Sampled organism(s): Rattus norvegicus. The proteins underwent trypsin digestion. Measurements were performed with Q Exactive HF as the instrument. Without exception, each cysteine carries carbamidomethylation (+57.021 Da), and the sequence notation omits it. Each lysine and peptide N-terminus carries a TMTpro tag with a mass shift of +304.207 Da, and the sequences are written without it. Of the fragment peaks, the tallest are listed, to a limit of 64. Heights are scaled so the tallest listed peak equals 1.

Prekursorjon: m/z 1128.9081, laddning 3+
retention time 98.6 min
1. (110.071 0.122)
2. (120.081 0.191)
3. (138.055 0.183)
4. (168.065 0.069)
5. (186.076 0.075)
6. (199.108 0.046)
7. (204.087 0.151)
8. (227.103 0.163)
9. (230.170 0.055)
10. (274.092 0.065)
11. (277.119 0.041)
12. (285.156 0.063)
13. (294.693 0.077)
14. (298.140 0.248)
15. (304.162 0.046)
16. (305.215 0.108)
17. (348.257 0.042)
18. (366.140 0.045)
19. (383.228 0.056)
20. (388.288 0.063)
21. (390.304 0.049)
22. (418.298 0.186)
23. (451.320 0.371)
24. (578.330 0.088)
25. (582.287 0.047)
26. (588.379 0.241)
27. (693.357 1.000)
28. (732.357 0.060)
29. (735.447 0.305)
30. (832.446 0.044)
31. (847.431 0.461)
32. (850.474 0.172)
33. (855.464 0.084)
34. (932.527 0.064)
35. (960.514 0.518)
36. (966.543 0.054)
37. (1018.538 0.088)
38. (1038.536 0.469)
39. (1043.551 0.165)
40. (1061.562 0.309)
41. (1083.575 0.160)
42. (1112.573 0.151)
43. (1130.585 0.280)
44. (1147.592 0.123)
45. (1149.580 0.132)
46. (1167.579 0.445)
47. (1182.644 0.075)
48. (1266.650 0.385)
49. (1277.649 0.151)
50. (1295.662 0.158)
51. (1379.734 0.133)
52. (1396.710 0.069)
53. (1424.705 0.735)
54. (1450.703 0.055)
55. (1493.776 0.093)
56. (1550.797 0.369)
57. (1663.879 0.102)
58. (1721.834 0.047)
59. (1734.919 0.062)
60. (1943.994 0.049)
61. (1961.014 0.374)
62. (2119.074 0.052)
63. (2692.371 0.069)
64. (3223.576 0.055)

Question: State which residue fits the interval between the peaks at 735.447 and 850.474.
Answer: The observed gap, 115.027, agrees with the residue mass of aspartate (D), 115.027.

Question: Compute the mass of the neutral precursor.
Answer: First m/z − 1.00728, then × 3: 3383.702 Da.

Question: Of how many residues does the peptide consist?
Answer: The peptide has 25 residues.

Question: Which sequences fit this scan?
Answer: ICDPGLTSFEPEALGNLVEGMDFHK - 99%

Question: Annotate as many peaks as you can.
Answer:
imm H	110.071
imm F	120.081
int(EP-28)	199.108
int(EP)	227.103
int(FE)	277.119
int(LGN)	285.156
y2^2	294.693
int(PEA)	298.140
whole tag	305.215
a1	390.304
b1	418.298
y1	451.320
b2	578.330
int(PEALGN)	582.287
y2	588.379
b3	693.357
y3	735.447
y12^2	832.446
b5	847.431
y4	850.474
b6	960.514
y6	1038.536
b7-18	1043.551
b7	1061.562
b8-18	1130.585
y7	1167.579
y8	1266.650
b9-18	1277.649
b9	1295.662
y9	1379.734
a10	1396.710
b10	1424.705
y10	1493.776
y11	1550.797
y12	1663.879
b13	1721.834
y13	1734.919
y15-17	1943.994
y15	1961.014
b17	2119.074
y22	2692.371

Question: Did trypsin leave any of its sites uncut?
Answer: None present.

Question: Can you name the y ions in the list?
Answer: y1, y2, y3, y4, y6, y7, y8, y9, y10, y11, y12, y13, y15 and y22.

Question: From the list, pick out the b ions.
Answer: b1, b2, b3, b5, b6, b7, b9, b10, b13 and b17.

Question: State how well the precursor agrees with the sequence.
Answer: The m/z should be 1128.9082 in theory, so the error is -0.1 ppm.